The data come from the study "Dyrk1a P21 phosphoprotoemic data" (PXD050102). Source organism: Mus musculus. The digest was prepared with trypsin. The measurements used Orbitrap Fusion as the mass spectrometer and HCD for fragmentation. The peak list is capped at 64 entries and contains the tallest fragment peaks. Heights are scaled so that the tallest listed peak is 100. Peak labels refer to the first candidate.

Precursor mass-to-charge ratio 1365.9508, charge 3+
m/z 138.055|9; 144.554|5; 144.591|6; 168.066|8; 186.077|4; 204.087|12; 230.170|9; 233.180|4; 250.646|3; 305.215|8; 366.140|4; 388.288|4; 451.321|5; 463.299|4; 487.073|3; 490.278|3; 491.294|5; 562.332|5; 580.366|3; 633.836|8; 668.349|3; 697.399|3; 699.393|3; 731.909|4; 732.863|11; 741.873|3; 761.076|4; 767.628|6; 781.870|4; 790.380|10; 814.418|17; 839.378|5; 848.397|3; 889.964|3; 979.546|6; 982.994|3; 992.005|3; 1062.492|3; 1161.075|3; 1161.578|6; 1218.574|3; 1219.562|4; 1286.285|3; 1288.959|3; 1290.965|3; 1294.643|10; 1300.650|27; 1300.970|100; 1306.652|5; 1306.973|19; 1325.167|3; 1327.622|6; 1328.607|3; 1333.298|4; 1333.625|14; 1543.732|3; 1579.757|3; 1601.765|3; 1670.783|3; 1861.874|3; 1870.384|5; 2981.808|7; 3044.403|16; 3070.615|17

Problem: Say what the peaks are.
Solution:
mz,ion
305.22,whole tag
451.32,y1
463.30,a1
490.28,y5²⁺
491.29,b1
562.33,b2
580.37,y2
633.84,y8²⁺
668.35,y9-H3PO4²⁺
697.40,b6²⁺
699.39,b3
731.91,b7-H3PO4²⁺
732.86,y10-H3PO4²⁺
790.38,y11-H3PO4²⁺
814.42,b4
839.38,y11²⁺
979.55,y5
1161.08,b15-H3PO4²⁺
1161.58,b15-H3PO4²⁺ iso1
1218.57,b16-H3PO4²⁺
1333.30,parent-H3PO4³⁺
1333.63,parent-H3PO4³⁺ iso1
1579.76,y11-H3PO4

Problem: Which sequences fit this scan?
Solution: [TMTpro]-WAHDK[TMTpro]FS[Phospho]GEEGEIEDDES[Phospho]GTENREEK[TMTpro]
Match confidence: 90%
Runners-up: [TMTpro]-WAHDK[TMTpro]FS[Phospho]GEEGEIEDDESGT[Phospho]ENREEK[TMTpro] (confidence 10%)

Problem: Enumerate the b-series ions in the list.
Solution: b1, b2, b3, b4 and b6.

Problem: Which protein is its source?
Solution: Thyroid hormone receptor-associated protein 3 (Thrap3, Q569Z6), residues 918 to 943.

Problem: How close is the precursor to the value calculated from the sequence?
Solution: The computed m/z is 1365.9487; the error is therefore +1.6 ppm.

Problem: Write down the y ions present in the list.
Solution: y1, y2, y5, y8 and y11.